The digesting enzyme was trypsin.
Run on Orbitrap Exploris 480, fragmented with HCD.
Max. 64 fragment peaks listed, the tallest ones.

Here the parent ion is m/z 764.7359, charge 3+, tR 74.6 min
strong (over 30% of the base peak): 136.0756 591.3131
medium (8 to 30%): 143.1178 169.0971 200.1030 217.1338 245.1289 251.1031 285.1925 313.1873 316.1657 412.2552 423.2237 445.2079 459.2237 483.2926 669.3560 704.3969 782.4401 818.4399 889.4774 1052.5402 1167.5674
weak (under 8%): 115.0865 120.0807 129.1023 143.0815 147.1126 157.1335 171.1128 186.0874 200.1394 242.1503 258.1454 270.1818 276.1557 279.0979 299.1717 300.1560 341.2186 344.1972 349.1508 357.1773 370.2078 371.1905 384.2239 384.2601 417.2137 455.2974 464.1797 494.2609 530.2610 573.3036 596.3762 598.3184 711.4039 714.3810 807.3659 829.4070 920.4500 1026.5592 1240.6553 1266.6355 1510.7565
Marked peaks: 147.11 is y1 +K, 276.16 is y2 +E, 423.22 is y3 +F, 494.26 is y4 +A, 591.31 is y5 +P, 704.40 is y6 +I, 818.44 is y7 +N, 889.48 is y8 +A, 1052.54 is y9 +Y, 1167.57 is y10 +D, 1266.64 is y11 +V, 1510.76 is y13 +PF, 143.08 is b2 +AA, 200.10 is b3 +G, 313.19 is b4 +I, 412.26 is b5 +V, 483.29 is b6 +A, 596.38 is b7 +I, 711.40 is b8 +D, 782.44 is b9 +A, 1026.56 is b11 +PF, 1240.66 is b13 +VD, 129.10 is y1-H2O, 258.15 is y2-H2O, 573.30 is y5-H2O, 115.09 is a2, 285.19 is a4, 384.26 is a5, 455.30 is a6, 143.12 is internal GI-CO, 169.10 is internal AP, 171.11 is internal GI, 186.09 is internal AN, 217.13 is internal PF-CO, 242.15 is internal AGI, 245.13 is internal PF, 251.10 is internal DY-CO, 270.18 is internal GIV, 279.10 is internal DY, 299.17 is internal ANI, 300.16 is internal AID, 316.17 is internal APF, 341.22 is internal AGIV, 344.20 is internal PFV, 349.15 is internal YAN, 371.19 is internal AIDA, 445.21 is internal PAFE, 459.22 is internal PFVD, 464.18 is internal DYAN, 120.08 is immonium F, 136.08 is immonium Y
Potential peptides:
#1 AAGIVAIDAPFVDYANIPAFEK [confident]
Calculated monoisotopic mass: 2291.1838 Da
Error: +0.9 ppm
Share of listed intensity explained: 92%
Cleavages seen: 19 of 21
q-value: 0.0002
Order taken from the database: P10-F11